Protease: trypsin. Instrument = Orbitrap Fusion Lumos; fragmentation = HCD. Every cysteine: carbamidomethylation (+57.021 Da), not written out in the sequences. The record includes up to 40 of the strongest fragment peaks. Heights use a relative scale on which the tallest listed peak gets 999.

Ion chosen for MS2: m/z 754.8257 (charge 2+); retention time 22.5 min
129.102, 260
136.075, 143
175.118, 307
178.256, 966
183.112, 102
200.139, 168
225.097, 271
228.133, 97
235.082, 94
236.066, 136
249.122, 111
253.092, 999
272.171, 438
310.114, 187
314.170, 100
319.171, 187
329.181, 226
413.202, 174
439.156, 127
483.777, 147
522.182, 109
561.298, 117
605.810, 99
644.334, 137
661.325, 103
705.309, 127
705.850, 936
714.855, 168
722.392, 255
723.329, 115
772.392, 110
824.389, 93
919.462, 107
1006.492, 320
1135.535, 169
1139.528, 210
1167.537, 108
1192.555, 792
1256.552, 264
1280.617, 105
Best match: DHGESFQM[Oxidation]LESGR
ID confidence: secure
Alternatives: none
Elemental formula: C61H93N19O24S | Calculated mass: 1507.6362 Da | Precursor mass error: +0.5 ppm | Share of listed intensity explained: 43% | Bonds covered: 6 of 12 | Stretches of unproven order: D1-H2, S5-M8, L9-E10, S11-G12
Ions assigned: b2 at 253.09, y11-CH4SO at 1192.56, y9-CH4SO at 1006.49, y1 at 175.12, a2 at 225.10, y11 at 1256.55, b3 at 310.11, y3 at 319.17, y10-CH4SO at 1135.54, y6-CH4SO at 644.33, b4 at 439.16, y5 at 561.30, y7-CH4SO at 772.39, y8-CH4SO at 919.46, b2-H2O at 235.08